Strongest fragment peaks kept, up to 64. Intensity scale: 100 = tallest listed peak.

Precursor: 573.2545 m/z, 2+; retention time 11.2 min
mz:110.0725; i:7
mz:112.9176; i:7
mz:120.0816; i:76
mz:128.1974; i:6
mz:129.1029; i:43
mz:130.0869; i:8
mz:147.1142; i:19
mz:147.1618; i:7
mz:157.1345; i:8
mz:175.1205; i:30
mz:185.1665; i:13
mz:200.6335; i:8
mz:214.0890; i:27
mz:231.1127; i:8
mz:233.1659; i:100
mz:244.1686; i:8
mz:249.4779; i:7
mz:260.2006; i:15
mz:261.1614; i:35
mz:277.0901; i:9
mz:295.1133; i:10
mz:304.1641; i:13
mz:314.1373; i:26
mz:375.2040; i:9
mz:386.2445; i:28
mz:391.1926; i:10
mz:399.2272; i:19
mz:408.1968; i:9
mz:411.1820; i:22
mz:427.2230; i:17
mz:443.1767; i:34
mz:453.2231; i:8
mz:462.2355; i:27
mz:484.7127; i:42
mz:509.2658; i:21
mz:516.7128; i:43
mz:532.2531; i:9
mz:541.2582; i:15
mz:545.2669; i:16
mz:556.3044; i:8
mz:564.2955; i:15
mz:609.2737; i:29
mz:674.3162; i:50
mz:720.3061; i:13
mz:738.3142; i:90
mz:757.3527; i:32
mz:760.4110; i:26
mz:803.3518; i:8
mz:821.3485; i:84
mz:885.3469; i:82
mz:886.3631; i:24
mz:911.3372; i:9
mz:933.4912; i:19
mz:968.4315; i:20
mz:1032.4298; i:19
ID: LFM[+15.9949]EM[+15.9949]SAER
Reliability: 0.99
Could also be: none
Modified residues: oxidation on M3 and oxidation on M5; Explained intensity: 62%; Bonds covered: 8 of 8; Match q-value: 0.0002; Protein match: DNA-directed RNA polymerase subunit alpha (rpoA, A0A8S0W1Z5); Protein's organism: Acididesulfobacillus acetoxydans; Residues the ladder does not order: none
Fragment annotation: 120.0816: F immonium, 175.1205: y1, 233.1659: a2, 261.1614: b2, 277.0901: int(M[+15.9949]E), 295.1133: int(FM[+15.9949]), 304.1641: y2, 375.2040: y3, 408.1968: b3, 411.1820: y7-64^2, 443.1767: y7^2, 462.2355: y4, 484.7127: y8-64^2, 516.7128: y8^2, 541.2582: prec-64^2, 609.2737: y5, 674.3162: y6-64, 720.3061: y6-18, 738.3142: y6, 821.3485: y7-64, 885.3469: y7, 1032.4298: y8

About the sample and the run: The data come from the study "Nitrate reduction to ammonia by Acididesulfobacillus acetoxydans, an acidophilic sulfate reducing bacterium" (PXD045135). The sample originates from Acididesulfobacillus acetoxydans. The digestion used trypsin. The measurements used Orbitrap Exploris 480 as the mass spectrometer and HCD for fragmentation.